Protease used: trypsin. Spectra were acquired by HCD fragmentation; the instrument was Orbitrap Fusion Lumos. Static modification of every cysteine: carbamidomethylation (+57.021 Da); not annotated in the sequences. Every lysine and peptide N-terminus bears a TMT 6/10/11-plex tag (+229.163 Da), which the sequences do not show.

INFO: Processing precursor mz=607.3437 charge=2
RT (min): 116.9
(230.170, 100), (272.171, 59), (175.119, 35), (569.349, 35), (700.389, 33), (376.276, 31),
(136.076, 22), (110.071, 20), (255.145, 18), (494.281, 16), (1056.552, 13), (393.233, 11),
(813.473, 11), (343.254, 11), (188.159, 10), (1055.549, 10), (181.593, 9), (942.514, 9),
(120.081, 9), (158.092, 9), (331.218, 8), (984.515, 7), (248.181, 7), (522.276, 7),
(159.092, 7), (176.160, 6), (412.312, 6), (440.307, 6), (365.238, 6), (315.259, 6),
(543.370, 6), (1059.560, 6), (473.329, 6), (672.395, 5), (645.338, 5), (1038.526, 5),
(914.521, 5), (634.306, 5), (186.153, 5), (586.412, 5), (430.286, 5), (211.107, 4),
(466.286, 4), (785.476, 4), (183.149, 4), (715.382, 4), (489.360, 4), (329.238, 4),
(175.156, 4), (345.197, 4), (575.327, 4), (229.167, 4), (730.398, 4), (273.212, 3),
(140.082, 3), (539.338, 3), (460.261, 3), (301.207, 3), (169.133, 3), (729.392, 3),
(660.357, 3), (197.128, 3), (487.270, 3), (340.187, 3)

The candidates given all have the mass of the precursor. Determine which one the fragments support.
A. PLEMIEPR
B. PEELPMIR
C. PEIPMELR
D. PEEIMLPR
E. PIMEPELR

Answer: A (PLEMIEPR). Tally of matched b and y ions: 8 for A, 1 for B, 3 for C, 3 for D and 3 for E.

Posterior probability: 0.99
Labelled peaks: [(175.119, "y1"), (272.171, "y2"), (645.338, "y5"), (440.307, "b2"), (569.349, "b3"), (700.389, "b4"), (813.473, "b5"), (942.514, "b6"), (158.092, "y1-NH3"), (255.145, "y2-NH3"), (412.312, "a2"), (672.395, "a4"), (785.476, "a5"), (914.521, "a6"), (340.187, "internal IEP"), (230.170, "tag ion")]